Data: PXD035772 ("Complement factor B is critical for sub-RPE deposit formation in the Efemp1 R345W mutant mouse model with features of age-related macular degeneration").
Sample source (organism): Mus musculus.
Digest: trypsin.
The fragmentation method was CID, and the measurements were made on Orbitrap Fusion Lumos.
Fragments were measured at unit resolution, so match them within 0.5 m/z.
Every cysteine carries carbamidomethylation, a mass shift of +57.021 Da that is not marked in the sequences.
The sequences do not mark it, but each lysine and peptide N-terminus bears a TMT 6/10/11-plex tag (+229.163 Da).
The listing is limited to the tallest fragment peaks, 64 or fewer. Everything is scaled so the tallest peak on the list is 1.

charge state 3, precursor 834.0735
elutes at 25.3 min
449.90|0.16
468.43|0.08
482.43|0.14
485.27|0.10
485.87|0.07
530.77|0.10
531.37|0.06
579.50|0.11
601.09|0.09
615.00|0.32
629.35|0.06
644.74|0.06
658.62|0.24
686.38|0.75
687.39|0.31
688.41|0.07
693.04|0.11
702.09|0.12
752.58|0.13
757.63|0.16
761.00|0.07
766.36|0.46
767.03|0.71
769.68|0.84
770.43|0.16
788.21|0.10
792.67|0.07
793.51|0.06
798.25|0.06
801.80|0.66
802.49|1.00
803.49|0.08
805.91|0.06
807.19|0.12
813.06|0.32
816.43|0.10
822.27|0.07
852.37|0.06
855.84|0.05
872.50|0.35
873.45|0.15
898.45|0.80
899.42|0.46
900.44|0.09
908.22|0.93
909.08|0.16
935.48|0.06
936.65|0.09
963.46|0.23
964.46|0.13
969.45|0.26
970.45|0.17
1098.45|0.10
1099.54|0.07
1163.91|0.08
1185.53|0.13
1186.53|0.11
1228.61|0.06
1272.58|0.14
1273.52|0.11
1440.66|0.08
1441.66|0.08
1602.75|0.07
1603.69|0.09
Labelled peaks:
- 629.35: y6
- 686.38: y7 +G
- 898.45: y9 +PD
- 449.90: y9^2
- 969.45: y10 +A
- 485.27: y10^2
- 1098.45: y11 +E
- 1185.53: y12 +S
- 1272.58: y13 +S
- 1440.66: y15 +PA
- 769.68: y16^2 +P
- 803.49: b6
- 963.46: b7 +C
- 482.43: b7^2
- 530.77: b8^2 +P
- 579.50: b9^2 +P
- 1228.61: b10 +A
- 615.00: b10^2
- 658.62: b11^2 +S
- 702.09: b12^2 +S
- 766.36: b13^2 +E
- 1602.75: b14 +A
- 801.80: b14^2
- 908.22: b16^2 +PD
- 936.65: b17^2 +G
- 693.04: b12-18^2
- 935.48: a7
- 687.39: y7+i
- 899.42: y9+i
- 964.46: b7+i
- 970.45: y10+i
- 1099.54: y11+i
- 1186.53: y12+i
- 1273.52: y13+i
- 1441.66: y15+i
- 1603.69: b14+i
Proposed sequence: RASTASCPPASSEAPDGPTNAAR
Match confidence: 99%
Mods: only the fixed ones; Chemical formula: C98[13C]4H167N32[15N]O38S; Calculated monoisotopic mass: 2499.1975 Da; Bond coverage: 11 of 22; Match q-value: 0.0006; Source protein: Membrane-associated phosphatidylinositol transfer protein 1 (Pitpnm1, O35954); Location: 662-684; Measured neutral mass: 2499.199 Da; Stretches of unproven order: R1-S6, P15-D16, P18-R23